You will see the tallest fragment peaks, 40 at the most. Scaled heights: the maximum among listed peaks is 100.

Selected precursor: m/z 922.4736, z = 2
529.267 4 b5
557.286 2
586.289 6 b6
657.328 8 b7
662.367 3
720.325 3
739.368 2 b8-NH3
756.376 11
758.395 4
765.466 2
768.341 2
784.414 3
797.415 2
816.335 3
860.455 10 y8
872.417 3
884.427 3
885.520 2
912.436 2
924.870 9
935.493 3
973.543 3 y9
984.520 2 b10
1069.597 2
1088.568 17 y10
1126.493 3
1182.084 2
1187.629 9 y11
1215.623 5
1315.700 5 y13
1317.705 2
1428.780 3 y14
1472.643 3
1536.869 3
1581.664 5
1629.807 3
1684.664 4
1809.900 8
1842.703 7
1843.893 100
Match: SNVDLGAVDITVESTPAR (prob. 0.90)
PTMs: none
Elemental formula: C77H130N22O30
Share of listed intensity explained: 25%
Cleavages seen: 7 of 17
Neutral mass: 1842.933 Da

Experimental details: The sample was obtained from Phytophthora nicotianae. Recorded for this sample: material: zoospore flagella membrane fraction; time: zoospore stage; medium: V8 liquid medium, then 2% water agar for 7 days, zoospores released in water; extract: membrane-enriched (Mem-PER), SDS-PAGE gel band in-gel tryptic digest. Digestion protease: trypsin. The instrument used was timsTOF Pro.